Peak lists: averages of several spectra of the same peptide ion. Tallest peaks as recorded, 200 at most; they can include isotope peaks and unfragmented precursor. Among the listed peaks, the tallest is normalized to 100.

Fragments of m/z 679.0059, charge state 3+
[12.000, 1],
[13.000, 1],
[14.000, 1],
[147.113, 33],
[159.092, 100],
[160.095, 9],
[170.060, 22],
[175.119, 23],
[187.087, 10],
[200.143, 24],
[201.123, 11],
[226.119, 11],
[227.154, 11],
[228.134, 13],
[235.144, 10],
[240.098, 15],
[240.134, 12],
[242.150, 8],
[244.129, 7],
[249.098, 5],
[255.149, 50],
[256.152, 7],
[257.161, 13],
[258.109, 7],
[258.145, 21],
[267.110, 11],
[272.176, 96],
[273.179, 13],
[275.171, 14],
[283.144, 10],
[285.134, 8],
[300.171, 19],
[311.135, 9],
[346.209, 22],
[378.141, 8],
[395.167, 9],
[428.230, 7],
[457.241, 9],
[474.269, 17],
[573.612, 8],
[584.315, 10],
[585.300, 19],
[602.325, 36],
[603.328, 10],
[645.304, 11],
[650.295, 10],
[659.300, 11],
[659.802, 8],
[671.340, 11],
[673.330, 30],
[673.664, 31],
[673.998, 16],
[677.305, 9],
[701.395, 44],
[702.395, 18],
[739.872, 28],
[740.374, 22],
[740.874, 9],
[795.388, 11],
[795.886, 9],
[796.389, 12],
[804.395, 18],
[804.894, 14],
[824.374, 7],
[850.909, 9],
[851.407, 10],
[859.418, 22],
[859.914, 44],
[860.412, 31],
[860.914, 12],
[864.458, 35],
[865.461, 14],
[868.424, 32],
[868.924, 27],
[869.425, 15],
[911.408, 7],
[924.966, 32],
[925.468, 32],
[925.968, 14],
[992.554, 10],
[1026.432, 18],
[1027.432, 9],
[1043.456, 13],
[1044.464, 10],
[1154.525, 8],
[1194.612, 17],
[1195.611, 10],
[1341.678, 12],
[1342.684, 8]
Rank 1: WLQEHFSDKYVQQAQK
Match probability: 0.99
PTMs: none
Theoretical neutral mass: 2033.9959 Da
Protein match: Ribosomal RNA large subunit methyltransferase E (rlmE, P0C0R7)
Location: 13-28
Annotated peaks:
y1 147.113
W immonium 159.092
W immonium 13C 160.095
internal-VQ-CO 200.143
internal-VQ 228.134
internal-QE-H2O 240.098
internal-LQ 242.150
internal-DK 244.129
internal-EH-H2O 249.098
y2-H2O 257.161
internal-QE 258.109
y2-NH3 258.145
internal-EH 267.110
a2 272.176
a2 13C 273.179
y2 275.171
internal-HF 285.134
b2 300.171
y3 346.209
internal-QEH 395.167
b3 428.230
y4-NH3 457.241
y4 474.269
y5-NH3 585.300
y5 602.325
y5 13C 603.328
b10-NH3 2+ 659.300
b10-NH3 2+ 13C 659.802
y11 2+ 671.340
parent-NH3 3+ 673.330
parent-NH3 3+ 13C 673.664
parent-NH3 3+ 13C2 673.998
b5-NH3 677.305
y6 701.395
y6 13C 702.395
y12 2+ 739.872
y12 2+ 13C 740.374
y12 2+ 13C2 740.874
y13-H2O 2+ 795.388
y13-H2O 2+ 13C 795.886
y13-H2O 2+ 13C2 796.389
y13 2+ 804.395
y13 2+ 13C 804.894
b6-NH3 824.374
y14-H2O 2+ 859.418
y14-NH3 2+ 859.914
y14-NH3 2+ 13C 860.412
y14-NH3 2+ 13C2 860.914
y7 864.458
y7 13C 865.461
y14 2+ 868.424
y14 2+ 13C 868.924
y14 2+ 13C2 869.425
b7-NH3 911.408
y15 2+ 924.966
y15 2+ 13C 925.468
y15 2+ 13C2 925.968
y8 992.554
b8-NH3 1026.432
b8-NH3 13C 1027.432
b8 1043.456
b8 13C 1044.464
b9-NH3 1154.525
y10 1194.612
y10 13C 1195.611
y11 1341.678
y11 13C 1342.684

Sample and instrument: Sample: Escherichia coli. Precursors were fragmented using HCD.